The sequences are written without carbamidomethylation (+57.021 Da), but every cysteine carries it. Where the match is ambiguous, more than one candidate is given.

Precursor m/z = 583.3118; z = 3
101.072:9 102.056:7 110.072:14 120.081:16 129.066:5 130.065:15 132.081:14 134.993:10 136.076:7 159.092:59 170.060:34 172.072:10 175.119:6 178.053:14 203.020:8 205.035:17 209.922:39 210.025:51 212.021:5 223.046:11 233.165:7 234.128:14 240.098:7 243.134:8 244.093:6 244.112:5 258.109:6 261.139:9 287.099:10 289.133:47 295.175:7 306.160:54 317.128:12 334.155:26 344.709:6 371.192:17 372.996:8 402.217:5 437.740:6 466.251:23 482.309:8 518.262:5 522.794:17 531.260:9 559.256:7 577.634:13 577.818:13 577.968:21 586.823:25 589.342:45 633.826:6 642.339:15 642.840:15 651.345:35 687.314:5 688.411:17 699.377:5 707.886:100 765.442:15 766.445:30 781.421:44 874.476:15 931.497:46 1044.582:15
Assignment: WFLEQLGGEVGTQRK
ID confidence: almost certain
Precursor mass error: +4.7 ppm; Bonds covered: 9 of 14; Protein match: Tigger transposable element-derived protein 5 (TIGD5, Q53EQ6); Location: 100-114; Order taken from the database: G8-E9, G11-K15
Ion assignments: imm. Q = 101.07; imm. E = 102.06; imm. F = 120.08; imm. W = 159.09; internal-EQ-H2O = 240.10; internal-LE = 243.13; internal-GGE = 244.09; internal-EQ = 258.11; y5 2+ = 295.18; a2 = 306.16; b2 = 334.16; y6 2+ = 344.71; internal-LEQ = 371.19; y8 2+ = 437.74; y9 2+ = 466.25; internal-FLEQ = 518.26; y10 2+ = 522.79; p-NH3 3+ = 577.63; y11-H2O 2+ = 577.82; p-NH3 3+ isotope = 577.97; y11 2+ = 586.82; y5 = 589.34; y12-H2O 2+ = 642.34; y12-H2O 2+ isotope = 642.84; y12 2+ = 651.35; b5-NH3 = 687.31; y6 = 688.41; y13-NH3 2+ = 699.38; y13 2+ = 707.89; y14 2+ = 781.42; y8 = 874.48; y9 = 931.50; y10 = 1044.58

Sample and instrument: Source species: Homo sapiens. Sample conditions: strain: U2OS; material: cells; method: Q Exactive HF; fraction: F5. Digested with trypsin. Fragmentation = HCD.